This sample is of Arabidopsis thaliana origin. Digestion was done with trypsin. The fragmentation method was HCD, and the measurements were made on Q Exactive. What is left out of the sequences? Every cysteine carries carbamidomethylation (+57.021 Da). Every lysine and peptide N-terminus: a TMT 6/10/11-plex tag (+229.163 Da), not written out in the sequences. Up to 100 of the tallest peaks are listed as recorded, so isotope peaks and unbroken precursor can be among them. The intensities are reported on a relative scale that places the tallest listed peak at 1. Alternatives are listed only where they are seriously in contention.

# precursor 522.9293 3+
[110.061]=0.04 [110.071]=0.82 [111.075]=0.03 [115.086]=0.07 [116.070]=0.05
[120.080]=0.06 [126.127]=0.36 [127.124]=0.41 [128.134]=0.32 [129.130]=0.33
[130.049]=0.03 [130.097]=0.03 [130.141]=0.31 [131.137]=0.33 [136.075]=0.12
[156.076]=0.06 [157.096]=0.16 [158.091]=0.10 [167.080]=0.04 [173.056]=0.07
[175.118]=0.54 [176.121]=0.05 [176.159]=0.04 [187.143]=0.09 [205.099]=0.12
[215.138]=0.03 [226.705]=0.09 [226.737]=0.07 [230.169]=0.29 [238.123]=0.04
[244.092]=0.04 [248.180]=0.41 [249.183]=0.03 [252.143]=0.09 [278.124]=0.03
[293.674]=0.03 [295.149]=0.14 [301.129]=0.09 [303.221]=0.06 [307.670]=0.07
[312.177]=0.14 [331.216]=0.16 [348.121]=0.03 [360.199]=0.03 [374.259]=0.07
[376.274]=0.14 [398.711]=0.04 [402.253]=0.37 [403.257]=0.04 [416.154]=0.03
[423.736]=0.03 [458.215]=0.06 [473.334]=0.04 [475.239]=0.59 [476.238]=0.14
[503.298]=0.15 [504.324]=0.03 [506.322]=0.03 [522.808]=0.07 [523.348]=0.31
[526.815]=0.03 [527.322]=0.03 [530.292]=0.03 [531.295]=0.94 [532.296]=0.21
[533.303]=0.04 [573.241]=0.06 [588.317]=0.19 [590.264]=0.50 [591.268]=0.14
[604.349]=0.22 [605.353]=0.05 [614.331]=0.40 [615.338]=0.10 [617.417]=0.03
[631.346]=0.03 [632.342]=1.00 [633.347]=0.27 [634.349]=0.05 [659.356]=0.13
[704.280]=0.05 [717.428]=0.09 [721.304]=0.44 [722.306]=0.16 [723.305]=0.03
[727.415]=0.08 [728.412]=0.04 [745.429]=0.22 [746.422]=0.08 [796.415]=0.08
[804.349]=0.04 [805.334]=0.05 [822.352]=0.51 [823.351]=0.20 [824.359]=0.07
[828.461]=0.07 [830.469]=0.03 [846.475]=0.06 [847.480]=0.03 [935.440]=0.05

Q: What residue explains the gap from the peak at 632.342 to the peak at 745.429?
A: Taking the difference yields 113.087, in agreement with leucine or isoleucine (L/I), residue mass 113.084.

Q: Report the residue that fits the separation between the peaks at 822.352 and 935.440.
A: A difference of 113.088 is observed; it matches leucine or isoleucine (L/I), residue mass 113.084.

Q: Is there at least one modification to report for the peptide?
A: No, nothing to report.

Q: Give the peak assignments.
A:
* 175.118 = y1
* 312.177 = y2
* 475.239 = y3
* 238.123 = y3++
* 590.264 = y4
* 721.304 = y5
* 822.352 = y6
* 935.440 = y7
* 331.216 = b1
* 402.253 = b2
* 531.295 = b3
* 632.342 = b4
* 745.429 = b5
* 846.475 = b6
* 158.091 = y1-NH3
* 295.149 = y2-NH3
* 458.215 = y3-NH3
* 573.241 = y4-NH3
* 704.280 = y5-NH3
* 804.349 = y6-H2O
* 805.334 = y6-NH3
* 614.331 = b4-H2O
* 727.415 = b5-H2O
* 828.461 = b6-H2O
* 303.221 = a1
* 374.259 = a2
* 503.298 = a3
* 604.349 = a4
* 717.428 = a5
* 187.143 = internal TL-CO
* 215.138 = internal TL
* 301.129 = internal YH
* 348.121 = internal TMD
* 416.154 = internal DYH
* 110.071 = H immonium
* 136.075 = Y immonium
* 230.169 = tag ion
* 126.127 = tag reporter
* 127.124 = tag reporter
* 128.134 = tag reporter
* 129.130 = tag reporter
* 130.141 = tag reporter
* 131.137 = tag reporter
* 111.075 = H immonium M+1
* 176.121 = y1 M+1
* 403.257 = b2 M+1
* 476.238 = y3 M+1
* 532.296 = b3 M+1
* 533.303 = b3 M+2
* 591.268 = y4 M+1
* 605.353 = a4 M+1
* 615.338 = b4-H2O M+1
* 633.347 = b4 M+1
* 634.349 = b4 M+2
* 722.306 = y5 M+1
* 723.305 = y5 M+2
* 728.412 = b5-H2O M+1
* 746.422 = b5 M+1
* 823.351 = y6 M+1
* 824.359 = y6 M+2
* 847.480 = b6 M+1

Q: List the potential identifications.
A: {"TAETLTMDYHR": 0.99}

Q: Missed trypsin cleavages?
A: Missed cleavages: none.